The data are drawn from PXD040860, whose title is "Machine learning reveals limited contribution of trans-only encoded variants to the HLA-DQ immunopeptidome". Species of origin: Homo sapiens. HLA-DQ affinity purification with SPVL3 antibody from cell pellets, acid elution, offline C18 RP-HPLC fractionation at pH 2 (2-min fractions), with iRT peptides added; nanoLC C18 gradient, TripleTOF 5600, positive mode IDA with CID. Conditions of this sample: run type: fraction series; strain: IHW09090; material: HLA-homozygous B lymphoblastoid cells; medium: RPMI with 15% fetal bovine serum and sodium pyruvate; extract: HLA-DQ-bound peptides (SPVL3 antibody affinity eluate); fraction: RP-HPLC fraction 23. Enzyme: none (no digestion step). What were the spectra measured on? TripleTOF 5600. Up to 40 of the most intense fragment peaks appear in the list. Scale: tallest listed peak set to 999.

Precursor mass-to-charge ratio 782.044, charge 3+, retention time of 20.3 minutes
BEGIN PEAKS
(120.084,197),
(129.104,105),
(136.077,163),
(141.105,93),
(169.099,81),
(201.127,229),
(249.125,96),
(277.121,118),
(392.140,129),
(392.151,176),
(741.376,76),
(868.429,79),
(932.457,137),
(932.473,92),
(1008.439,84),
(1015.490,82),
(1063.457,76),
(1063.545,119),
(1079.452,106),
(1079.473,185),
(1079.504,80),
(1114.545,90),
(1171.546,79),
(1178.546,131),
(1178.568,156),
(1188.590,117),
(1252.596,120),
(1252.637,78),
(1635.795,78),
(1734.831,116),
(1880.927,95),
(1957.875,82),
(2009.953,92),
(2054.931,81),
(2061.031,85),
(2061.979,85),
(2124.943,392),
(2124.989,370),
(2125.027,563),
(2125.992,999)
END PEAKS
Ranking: {"APSEERVYM(ox)VGKANSVFEDLS": "probable, 90%"}
Chemical formula: C101H158N26O36S | Explained intensity: 38% | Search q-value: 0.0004 | Protein's organism: Homo sapiens | Precursor neutral mass: 2343.110 Da | Residues the ladder does not order: A1-P2, S3-Y8, G11-S15, F17-D19, L20-S21
Peak identities:
BEGIN PEAKS
(120.084,197) [none],
(129.104,105) [none],
(136.077,163) [imm(Y)],
(141.105,93) [a2],
(169.099,81) [b2],
(201.127,229) [y2-H2O],
(249.125,96) [none],
(277.121,118) [none],
(392.140,129) [none],
(392.151,176) [none],
(741.376,76) [none],
(868.429,79) [none],
(932.457,137) [b8],
(932.473,92) [none],
(1008.439,84) [none],
(1015.490,82) [b9-CH4SO],
(1063.457,76) [none],
(1063.545,119) [none],
(1079.452,106) [none],
(1079.473,185) [b9],
(1079.504,80) [y19-H2O 2+],
(1114.545,90) [none],
(1171.546,79) [none],
(1178.546,131) [b10],
(1178.568,156) [none],
(1188.590,117) [none],
(1252.596,120) [none],
(1252.637,78) [none],
(1635.795,78) [b15],
(1734.831,116) [b16],
(1880.927,95) [none],
(1957.875,82) [none],
(2009.953,92) [none],
(2054.931,81) [none],
(2061.031,85) [none],
(2061.979,85) [none],
(2124.943,392) [none],
(2124.989,370) [none],
(2125.027,563) [none],
(2125.992,999) [b19]
END PEAKS